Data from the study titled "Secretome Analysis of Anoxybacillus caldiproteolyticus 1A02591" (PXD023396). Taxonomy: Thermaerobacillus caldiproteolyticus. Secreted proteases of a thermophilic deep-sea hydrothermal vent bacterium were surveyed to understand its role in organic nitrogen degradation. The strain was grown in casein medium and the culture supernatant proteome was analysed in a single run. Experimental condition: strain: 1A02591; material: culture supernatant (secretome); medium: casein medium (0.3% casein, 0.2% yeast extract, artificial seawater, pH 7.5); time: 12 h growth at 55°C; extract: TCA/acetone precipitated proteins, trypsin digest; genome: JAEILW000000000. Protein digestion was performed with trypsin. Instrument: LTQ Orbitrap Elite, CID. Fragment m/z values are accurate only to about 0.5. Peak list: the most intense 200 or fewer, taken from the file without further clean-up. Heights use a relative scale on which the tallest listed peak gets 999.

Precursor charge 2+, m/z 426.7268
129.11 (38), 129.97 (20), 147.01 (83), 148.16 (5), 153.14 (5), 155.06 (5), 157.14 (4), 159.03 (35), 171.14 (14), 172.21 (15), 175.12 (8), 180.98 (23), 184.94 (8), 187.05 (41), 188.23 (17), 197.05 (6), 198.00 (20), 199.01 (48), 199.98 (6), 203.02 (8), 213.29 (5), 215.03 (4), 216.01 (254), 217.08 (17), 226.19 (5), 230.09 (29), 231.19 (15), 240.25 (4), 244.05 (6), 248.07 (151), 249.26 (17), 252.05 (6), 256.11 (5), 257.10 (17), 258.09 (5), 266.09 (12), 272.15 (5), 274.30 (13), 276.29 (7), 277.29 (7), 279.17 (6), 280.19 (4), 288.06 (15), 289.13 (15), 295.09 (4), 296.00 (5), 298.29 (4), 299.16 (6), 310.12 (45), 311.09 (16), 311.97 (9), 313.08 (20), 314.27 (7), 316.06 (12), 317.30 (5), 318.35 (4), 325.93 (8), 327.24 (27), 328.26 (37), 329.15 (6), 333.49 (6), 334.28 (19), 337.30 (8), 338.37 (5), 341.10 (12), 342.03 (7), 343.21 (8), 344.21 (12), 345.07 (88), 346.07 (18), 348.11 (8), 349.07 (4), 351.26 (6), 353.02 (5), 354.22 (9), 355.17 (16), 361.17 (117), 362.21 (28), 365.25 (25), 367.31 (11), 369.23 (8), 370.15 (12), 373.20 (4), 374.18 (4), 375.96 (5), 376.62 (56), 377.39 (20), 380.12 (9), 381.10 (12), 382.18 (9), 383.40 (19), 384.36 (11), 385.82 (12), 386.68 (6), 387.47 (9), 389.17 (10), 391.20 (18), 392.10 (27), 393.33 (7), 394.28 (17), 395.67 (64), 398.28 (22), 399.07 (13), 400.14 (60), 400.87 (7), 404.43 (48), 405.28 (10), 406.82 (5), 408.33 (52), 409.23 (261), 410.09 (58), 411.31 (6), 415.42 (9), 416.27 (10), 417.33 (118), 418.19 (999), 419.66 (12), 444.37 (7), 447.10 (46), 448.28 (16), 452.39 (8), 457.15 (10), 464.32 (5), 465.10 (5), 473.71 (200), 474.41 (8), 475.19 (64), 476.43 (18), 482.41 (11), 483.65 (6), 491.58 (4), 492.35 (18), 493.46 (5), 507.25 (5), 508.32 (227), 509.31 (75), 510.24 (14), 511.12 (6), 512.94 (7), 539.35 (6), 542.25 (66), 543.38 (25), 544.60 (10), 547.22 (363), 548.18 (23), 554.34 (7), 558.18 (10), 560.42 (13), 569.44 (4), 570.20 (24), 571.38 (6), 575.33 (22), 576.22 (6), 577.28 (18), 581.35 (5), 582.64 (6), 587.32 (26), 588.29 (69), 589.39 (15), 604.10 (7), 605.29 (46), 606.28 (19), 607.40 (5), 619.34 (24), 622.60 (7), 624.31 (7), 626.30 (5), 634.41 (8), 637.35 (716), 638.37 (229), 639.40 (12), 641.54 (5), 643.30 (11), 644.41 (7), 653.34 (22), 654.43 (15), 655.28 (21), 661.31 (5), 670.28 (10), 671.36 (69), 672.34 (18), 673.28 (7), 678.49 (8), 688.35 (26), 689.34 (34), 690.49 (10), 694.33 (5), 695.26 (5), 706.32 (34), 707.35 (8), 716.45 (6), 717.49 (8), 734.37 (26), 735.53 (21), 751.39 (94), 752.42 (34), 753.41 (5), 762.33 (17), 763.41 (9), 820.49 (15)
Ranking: {"TNEFLTK": "99%"}
Mods: none
Molecular formula: C38H61N9O13
Calculated mass: 851.4389 Da
Explained intensity: 38%
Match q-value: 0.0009
Protein: Uracil-DNA glycosylase (ung, A0A7V9Z5H4)
Assignments: [(147.01, "y(1)"), (248.07, "y(2)"), (361.17, "y(3)"), (508.32, "y(4)"), (637.35, "y(5)"), (751.39, "y(6)"), (216.01, "b(2)"), (345.07, "b(3)"), (605.29, "b(5)"), (706.32, "b(6)"), (129.11, "y(1)-H2O"), (230.09, "y(2)-H2O"), (619.34, "y(5)-H2O"), (734.37, "y(6)-NH3"), (199.01, "b(2)-NH3"), (475.19, "b(4)-NH3"), (588.29, "b(5)-NH3"), (688.35, "b(6)-H2O"), (689.34, "b(6)-NH3"), (362.21, "y(3) isotope"), (509.31, "y(4) isotope"), (589.39, "b(5)-NH3 isotope"), (606.28, "b(5) isotope"), (638.37, "y(5) isotope"), (690.49, "b(6)-NH3 isotope"), (707.35, "b(6) isotope"), (752.42, "y(6) isotope")]